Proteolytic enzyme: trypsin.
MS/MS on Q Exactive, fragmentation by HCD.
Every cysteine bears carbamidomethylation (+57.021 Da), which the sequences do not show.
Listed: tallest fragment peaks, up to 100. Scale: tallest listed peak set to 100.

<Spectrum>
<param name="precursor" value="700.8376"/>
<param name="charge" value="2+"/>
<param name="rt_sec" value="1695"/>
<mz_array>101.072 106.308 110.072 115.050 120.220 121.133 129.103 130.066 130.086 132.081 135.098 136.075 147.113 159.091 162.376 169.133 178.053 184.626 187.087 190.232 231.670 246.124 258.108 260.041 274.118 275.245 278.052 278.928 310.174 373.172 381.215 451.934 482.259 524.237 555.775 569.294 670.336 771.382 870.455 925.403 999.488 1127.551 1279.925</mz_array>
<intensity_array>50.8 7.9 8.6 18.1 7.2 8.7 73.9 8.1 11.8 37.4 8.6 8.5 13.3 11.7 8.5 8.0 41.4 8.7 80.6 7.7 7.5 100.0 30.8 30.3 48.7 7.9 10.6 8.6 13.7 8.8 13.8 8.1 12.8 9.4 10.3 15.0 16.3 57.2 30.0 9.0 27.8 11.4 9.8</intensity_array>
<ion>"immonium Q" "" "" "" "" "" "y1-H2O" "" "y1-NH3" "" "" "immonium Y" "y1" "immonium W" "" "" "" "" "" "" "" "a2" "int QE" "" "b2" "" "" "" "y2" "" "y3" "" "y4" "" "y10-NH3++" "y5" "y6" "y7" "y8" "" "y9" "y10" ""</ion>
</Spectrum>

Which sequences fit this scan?
SWQEVTTSTAYK (near certain)

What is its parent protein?
Tumor protein D52 isoform X1 (LOC106590894, A0ABM3CWG0), residues 127 to 138 (not unique: other genes encoding it, 1).